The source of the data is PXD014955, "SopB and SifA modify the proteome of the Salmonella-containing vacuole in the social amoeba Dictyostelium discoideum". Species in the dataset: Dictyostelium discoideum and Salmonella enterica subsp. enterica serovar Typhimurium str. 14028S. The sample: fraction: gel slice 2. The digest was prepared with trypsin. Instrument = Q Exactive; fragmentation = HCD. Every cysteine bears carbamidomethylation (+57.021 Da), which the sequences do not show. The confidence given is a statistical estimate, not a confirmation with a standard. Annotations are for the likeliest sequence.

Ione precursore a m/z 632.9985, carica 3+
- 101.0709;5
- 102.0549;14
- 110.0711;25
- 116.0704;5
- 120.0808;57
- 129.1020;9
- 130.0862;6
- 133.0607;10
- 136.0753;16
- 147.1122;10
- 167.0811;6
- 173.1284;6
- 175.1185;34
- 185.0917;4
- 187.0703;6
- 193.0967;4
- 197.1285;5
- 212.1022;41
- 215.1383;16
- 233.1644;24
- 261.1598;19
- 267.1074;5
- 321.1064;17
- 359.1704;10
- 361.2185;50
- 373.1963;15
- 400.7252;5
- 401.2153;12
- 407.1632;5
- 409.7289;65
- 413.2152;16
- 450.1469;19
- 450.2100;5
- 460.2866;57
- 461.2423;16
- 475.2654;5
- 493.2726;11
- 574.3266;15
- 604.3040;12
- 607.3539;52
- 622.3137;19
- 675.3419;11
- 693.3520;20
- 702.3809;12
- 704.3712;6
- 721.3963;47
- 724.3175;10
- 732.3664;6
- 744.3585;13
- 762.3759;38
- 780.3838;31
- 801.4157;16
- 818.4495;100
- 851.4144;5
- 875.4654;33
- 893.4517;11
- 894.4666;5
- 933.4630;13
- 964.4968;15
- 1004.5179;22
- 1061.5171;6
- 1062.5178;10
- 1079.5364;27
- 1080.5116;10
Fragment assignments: 175.12 (y1+ +R), 361.22 (y3+ +SV), 460.29 (y4+ +V), 607.35 (y5+ +F), 721.40 (y6+ +N), 818.45 (y7+ +P), 409.73 (y7++), 933.46 (y8+ +D), 1004.52 (y9+ +A), 493.27 (b4+), 622.31 (b5+ +E), 693.35 (b6+ +A), 780.38 (b7+ +S), 964.50 (b9+ +LA), 1079.54 (b10+ +D), 704.37 (y6-NH3+), 801.42 (y7-NH3+), 400.73 (y7-H2O++), 401.22 (y7-NH3++), 475.27 (b4-H2O+), 604.30 (b5-H2O+), 675.34 (b6-H2O+), 762.38 (b7-H2O+), 875.47 (b8-H2O+), 1061.52 (b10-H2O+), 102.05 (a1+), 215.14 (a2+), 187.07 (internal-AD), 212.10 (internal-PN), 267.11 (internal-HE), 359.17 (internal-PNF), 110.07 (H immonium), 120.08 (F immonium)
Call: ELLHEASLADPNFVSVR (firm, 99%)
Calculated monoisotopic mass: 1895.9741 Da | Share of listed intensity explained: 73% | Source protein: Uncharacterized protein DDB_G0279527 (DDB_G0279527, Q54WN8) | Position in protein: 1160-1176 | Measured neutral mass: 1895.974 Da | Order not shown by the fragments: E1-H4, S15-V16